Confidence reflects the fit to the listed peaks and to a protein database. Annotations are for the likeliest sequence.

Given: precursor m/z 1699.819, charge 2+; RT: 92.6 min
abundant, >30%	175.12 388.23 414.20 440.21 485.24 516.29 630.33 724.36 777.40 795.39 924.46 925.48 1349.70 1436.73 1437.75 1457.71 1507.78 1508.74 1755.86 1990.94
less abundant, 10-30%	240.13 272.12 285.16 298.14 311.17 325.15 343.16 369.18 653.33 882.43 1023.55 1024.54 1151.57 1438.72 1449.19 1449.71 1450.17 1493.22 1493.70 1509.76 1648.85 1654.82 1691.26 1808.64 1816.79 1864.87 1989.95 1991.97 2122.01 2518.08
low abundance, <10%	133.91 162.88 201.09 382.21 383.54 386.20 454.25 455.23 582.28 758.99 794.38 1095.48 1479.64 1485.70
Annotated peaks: 175.12 = y1 +R | 388.23 = y3 +NV | 516.29 = y5 +GA | 630.33 = y6 +N | 777.40 = y7 +F | 924.46 = y8 +F | 1023.55 = y9 +V | 1349.70 = y12 +PTQ | 1436.73 = y13 +S | 1507.78 = y14 +A | 1654.82 = y15 +F | 1755.86 = y16 +T | 1989.95 = y18 +SF | 1457.71 = y28^2+ | 1493.22 = y29^2+ +A | 201.09 = b2 +AE | 272.12 = b3 +A | 343.16 = b4 +A | 414.20 = b5 +A | 485.24 = b6 +A | 582.28 = b7 +P | 653.33 = b8 +A | 724.36 = b9 +A | 795.39 = b10 +A | 882.43 = b11 +S | 1449.19 = y28-NH3^2+ | 325.15 = b4-H2O | 1479.64 = b17-NH3 | 386.20 = a5 | 240.13 = internal AAP | 285.16 = internal ANV | 311.17 = internal AAAP | 455.23 = internal PAAASG | 1990.94 = y18 iso1
Best match: AEAAAAPAAASGPNQMSFTFASPTQVFFNGANVR
Confidence: 0.99
Mods: none
Elemental formula: C150H224N42O47S
Intensity explained: 69%
Bonds covered: 23 of 33
Protein match: ATP synthase F(1) complex subunit delta, mitochondrial (ATP5F1D, P30049)
Residues whose order the peaks leave open: A1-E2, G12-M16, S17-F18, P23-Q25, G30-A31, N32-V33

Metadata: Species sampled: Homo sapiens. Sample conditions: extract: whole proteome; method: triplex SILAC (light/medium/heavy), basic reversed-phase fractionation, Q Exactive; silac mix: light DMSO, medium lenalidomide 1 uM, heavy lenalidomide 10 uM; fraction: 04. Dissociation method: HCD.